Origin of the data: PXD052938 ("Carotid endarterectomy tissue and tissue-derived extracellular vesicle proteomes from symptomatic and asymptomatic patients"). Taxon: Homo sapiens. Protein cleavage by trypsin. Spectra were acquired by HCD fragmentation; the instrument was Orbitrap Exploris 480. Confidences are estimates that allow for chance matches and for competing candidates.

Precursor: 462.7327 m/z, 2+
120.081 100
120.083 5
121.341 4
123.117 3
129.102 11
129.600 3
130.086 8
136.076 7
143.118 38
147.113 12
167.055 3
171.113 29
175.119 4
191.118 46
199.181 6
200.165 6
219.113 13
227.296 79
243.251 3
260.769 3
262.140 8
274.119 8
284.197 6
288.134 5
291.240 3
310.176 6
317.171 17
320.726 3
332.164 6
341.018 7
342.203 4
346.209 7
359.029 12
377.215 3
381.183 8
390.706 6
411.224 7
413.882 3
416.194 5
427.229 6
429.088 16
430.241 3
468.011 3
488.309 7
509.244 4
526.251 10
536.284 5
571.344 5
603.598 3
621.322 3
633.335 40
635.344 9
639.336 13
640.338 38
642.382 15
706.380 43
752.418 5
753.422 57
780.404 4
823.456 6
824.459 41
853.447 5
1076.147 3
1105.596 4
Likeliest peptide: GSFPW(+3.99)QAK (high)
Elemental formula: C43H61N11O12; Calculated monoisotopic mass: 923.4501 Da; Error: +0.8 ppm; Observed mass: 923.451 Da
Marked peaks: {"120.081": "imm F", "129.102": "y1-H2O", "130.086": "y1-NH3", "147.113": "y1", "274.119": "b3-H2O", "317.171": "y5 2+", "346.209": "y3", "390.706": "y6 2+", "416.194": "int. PW(+3.99)Q", "536.284": "y4", "633.335": "y5", "780.404": "y6"}